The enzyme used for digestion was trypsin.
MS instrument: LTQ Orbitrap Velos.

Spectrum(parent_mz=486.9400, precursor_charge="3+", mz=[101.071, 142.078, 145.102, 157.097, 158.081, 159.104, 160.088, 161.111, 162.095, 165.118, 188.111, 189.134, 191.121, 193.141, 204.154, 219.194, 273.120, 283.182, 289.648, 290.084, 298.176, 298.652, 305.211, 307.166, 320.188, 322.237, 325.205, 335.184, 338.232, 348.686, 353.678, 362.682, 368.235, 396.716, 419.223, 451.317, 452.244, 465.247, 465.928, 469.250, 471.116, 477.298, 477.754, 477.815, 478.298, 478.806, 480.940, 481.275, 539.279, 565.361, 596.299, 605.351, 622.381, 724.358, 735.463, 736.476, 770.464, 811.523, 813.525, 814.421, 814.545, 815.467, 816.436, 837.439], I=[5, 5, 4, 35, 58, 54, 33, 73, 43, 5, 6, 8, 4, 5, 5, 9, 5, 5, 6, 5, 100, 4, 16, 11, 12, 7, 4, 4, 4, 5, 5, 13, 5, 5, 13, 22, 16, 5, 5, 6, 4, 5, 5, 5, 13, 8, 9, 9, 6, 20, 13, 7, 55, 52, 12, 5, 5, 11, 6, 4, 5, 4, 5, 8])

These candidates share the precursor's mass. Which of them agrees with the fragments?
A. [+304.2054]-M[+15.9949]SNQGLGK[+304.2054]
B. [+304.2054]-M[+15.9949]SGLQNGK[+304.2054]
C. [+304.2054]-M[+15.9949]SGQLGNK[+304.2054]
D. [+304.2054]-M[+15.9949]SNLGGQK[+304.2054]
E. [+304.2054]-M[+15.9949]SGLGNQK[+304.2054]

C

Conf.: highly likely, 90%
Explained peaks:
451.317 → y1
565.361 → y2
283.182 → y2^2+
622.381 → y3
735.463 → y4
368.235 → y4^2+
452.244 → b1
539.279 → b2
596.299 → b3
724.358 → b4
837.439 → b5
605.351 → y3-NH3
480.940 → prec-H2O^3+
273.120 → int SGQ
101.071 → Imm-Q
305.211 → tag ion
481.275 → prec-H2O^3+ isotope